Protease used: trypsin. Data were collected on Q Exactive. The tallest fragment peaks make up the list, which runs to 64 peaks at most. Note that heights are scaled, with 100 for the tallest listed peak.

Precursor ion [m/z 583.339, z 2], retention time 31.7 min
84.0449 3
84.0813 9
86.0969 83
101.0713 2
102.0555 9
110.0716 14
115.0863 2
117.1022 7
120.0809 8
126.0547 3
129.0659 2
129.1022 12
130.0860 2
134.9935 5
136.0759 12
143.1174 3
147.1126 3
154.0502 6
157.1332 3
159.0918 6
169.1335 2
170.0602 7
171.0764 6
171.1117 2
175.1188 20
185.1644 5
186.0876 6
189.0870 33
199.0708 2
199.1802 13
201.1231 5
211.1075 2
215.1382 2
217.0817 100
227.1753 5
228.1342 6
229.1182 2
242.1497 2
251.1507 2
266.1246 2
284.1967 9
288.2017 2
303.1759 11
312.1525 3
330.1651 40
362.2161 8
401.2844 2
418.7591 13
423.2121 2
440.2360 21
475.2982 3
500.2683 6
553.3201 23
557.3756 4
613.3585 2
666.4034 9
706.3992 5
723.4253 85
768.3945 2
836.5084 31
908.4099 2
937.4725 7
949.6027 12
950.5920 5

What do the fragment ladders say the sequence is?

Given a precursor m/z of 583.339 and a charge of 2+, the neutral mass equals 1164.663 Da.

y ions read from the C-terminal end; the starting point is water plus a proton (19.018):
y1 175.1188: +156.1010 = R
y2 303.1759: +128.0571 = Q
y3 440.2360: +137.0601 = H
y4 553.3201: +113.0841 = L/I
y5 666.4034: +113.0833 = L/I
y6 723.4253: +57.0219 = G
y7 836.5084: +113.0831 = L/I
MH+ exceeds the last y ion by 329.16, corresponding to a gap that this step does not resolve

b ladder from the N-terminus, baseline proton = 1.007:
b2 217.0817: +216.0744 = a gap that may be C + L/I, or D + T, or E + S (this step gives no order)
b3 330.1651: +113.0834 = L/I
b5 500.2683: +170.1032 = a gap that may be A + V, or G + L/I (this step gives no order)
b6 613.3585: +113.0902 = L/I

Result: <216.0744>LLGLLHQR, incomplete where a mass is shown. L stands for leucine or isoleucine, which have the same mass.

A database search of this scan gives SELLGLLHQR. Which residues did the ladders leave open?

SE accounts for the 216.0744 gap (calc. 216.075).
The whole peptide comes to 1164.662 Da, against 1164.663 measured.

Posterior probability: 99%
Peaks accounted for: imm(E-H2O) 84.0449; imm(L/I) 86.0969; imm(Q) 101.0713; imm(E) 102.0555; imm(H) 110.0716; internal LG-CO 143.1174; internal LG 171.1117; y1 175.1188; a2 189.0870; b2-H2O 199.0708; internal LL-CO 199.1802; b2 217.0817; internal LL 227.1753; internal LH 251.1507; internal HQ 266.1246; internal LLG 284.1967; y2 303.1759; b3-H2O 312.1525; b3 330.1651; y6(2+) 362.2161; y7(2+) 418.7591; y3-NH3 423.2121; y3 440.2360; y8(2+) 475.2982; b5 500.2683; y4 553.3201; b6 613.3585; y5 666.4034; y6-NH3 706.3992; y6 723.4253; y7 836.5084